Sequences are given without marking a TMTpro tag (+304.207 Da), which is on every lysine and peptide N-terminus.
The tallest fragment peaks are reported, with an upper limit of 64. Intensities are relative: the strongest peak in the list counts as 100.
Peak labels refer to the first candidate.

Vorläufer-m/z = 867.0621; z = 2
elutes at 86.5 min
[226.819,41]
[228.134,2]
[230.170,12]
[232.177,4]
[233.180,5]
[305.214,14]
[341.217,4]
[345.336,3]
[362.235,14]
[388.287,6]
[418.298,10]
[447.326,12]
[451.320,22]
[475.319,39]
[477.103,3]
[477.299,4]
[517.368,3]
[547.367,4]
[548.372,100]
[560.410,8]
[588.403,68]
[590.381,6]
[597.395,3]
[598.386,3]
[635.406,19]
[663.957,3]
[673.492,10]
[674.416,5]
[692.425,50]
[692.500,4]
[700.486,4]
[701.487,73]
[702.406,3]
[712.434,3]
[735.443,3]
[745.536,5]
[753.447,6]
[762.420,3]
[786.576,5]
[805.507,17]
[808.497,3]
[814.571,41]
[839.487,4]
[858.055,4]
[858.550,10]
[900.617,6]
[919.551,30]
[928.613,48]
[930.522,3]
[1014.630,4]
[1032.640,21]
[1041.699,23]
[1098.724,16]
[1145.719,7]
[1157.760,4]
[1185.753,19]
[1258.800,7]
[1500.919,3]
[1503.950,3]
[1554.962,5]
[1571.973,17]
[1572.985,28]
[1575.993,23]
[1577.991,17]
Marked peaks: 451.320: y1, 548.372: y2, 635.406: y3, 692.425: y4, 805.507: y5, 919.551: y6, 1032.640: y7, 1145.719: y8, 1258.800: y9, 362.235: b1, 475.319: b2, 588.403: b3, 701.487: b4, 814.571: b5, 928.613: b6, 1041.699: b7, 1098.724: b8, 1185.753: b9, 674.416: y4-H2O, 1014.630: y7-H2O, 447.326: a2, 560.410: a3, 673.492: a4, 786.576: a5, 900.617: a6, 1157.760: a9, 858.055: prec-H2O(2+), 858.550: prec-NH3(2+), 228.134: int(IN), 341.217: int(LIN), 305.214: cleaved tag
Likeliest peptide: GLLLINIGSPK (almost certain, 99%)
Calculated monoisotopic mass: 1732.1108 Da
Precursor error: -0.7 ppm
Matched intensity: 74%
Cleavages seen: 10 of 10
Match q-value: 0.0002
Organism: Bdellovibrio bacteriovorus
Measured neutral mass: 1732.110 Da

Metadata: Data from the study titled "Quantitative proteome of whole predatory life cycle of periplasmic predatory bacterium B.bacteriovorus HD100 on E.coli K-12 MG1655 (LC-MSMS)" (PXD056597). The sample analysed here came from Bdellovibrio bacteriovorus HD100. Sample conditions: strain: HD100 and K-12 MG1655; material: cell pellet; genotype: wild type; medium: Ca/HEPES buffer. The peptides result from digestion with trypsin. Run on Orbitrap Fusion Lumos.